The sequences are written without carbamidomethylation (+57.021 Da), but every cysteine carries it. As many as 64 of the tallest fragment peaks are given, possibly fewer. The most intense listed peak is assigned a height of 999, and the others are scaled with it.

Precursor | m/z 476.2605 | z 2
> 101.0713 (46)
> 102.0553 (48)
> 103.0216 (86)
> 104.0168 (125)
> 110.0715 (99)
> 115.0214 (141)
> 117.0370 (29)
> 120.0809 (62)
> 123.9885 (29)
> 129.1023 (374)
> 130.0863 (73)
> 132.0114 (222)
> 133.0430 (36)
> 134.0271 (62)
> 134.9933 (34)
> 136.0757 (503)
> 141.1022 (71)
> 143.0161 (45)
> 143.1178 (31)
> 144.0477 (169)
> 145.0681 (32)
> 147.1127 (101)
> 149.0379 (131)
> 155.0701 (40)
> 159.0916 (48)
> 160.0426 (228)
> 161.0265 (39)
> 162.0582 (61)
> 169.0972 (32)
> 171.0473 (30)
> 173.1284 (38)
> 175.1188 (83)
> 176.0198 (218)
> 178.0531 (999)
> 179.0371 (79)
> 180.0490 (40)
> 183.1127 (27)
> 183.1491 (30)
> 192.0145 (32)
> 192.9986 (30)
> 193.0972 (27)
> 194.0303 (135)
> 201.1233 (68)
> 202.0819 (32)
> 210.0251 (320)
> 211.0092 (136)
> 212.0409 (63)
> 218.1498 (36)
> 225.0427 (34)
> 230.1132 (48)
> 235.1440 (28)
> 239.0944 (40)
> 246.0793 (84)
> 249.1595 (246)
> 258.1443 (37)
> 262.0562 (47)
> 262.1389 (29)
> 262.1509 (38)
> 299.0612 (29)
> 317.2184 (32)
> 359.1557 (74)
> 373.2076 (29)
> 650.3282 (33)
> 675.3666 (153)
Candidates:
#1 YITQEVAK, probability 95%
Theoretical neutral mass: 950.5073 Da
Precursor error: -0.9 ppm
Bond coverage: 4 of 7
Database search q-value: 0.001
From protein: AB hydrolase-1 domain-containing protein (A0A1I8JBW6)
Protein's organism: Macrostomum lignano
Fragment ions:
> 101.0713 (46) imm(Q)
> 102.0553 (48) imm(E)
> 103.0216 (86) unassigned
> 104.0168 (125) unassigned
> 110.0715 (99) unassigned
> 115.0214 (141) unassigned
> 117.0370 (29) unassigned
> 120.0809 (62) unassigned
> 123.9885 (29) unassigned
> 129.1023 (374) y1-18
> 130.0863 (73) y1-17
> 132.0114 (222) unassigned
> 133.0430 (36) unassigned
> 134.0271 (62) unassigned
> 134.9933 (34) unassigned
> 136.0757 (503) imm(Y)
> 141.1022 (71) unassigned
> 143.0161 (45) unassigned
> 143.1178 (31) unassigned
> 144.0477 (169) unassigned
> 145.0681 (32) unassigned
> 147.1127 (101) y1
> 149.0379 (131) unassigned
> 155.0701 (40) unassigned
> 159.0916 (48) unassigned
> 160.0426 (228) unassigned
> 161.0265 (39) unassigned
> 162.0582 (61) unassigned
> 169.0972 (32) unassigned
> 171.0473 (30) unassigned
> 173.1284 (38) unassigned
> 175.1188 (83) unassigned
> 176.0198 (218) unassigned
> 178.0531 (999) unassigned
> 179.0371 (79) unassigned
> 180.0490 (40) unassigned
> 183.1127 (27) unassigned
> 183.1491 (30) unassigned
> 192.0145 (32) unassigned
> 192.9986 (30) unassigned
> 193.0972 (27) unassigned
> 194.0303 (135) unassigned
> 201.1233 (68) y2-17
> 202.0819 (32) unassigned
> 210.0251 (320) unassigned
> 211.0092 (136) unassigned
> 212.0409 (63) unassigned
> 218.1498 (36) y2
> 225.0427 (34) unassigned
> 230.1132 (48) unassigned
> 235.1440 (28) unassigned
> 239.0944 (40) unassigned
> 246.0793 (84) unassigned
> 249.1595 (246) a2
> 258.1443 (37) unassigned
> 262.0562 (47) unassigned
> 262.1389 (29) unassigned
> 262.1509 (38) unassigned
> 299.0612 (29) unassigned
> 317.2184 (32) y3
> 359.1557 (74) unassigned
> 373.2076 (29) unassigned
> 650.3282 (33) unassigned
> 675.3666 (153) y6

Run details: The sample comes from Macrostomum lignano. The sample: strain: DV1; material: adhesive footprints. The proteins underwent trypsin digestion. The fragmentation method was HCD, and the measurements were made on Q Exactive.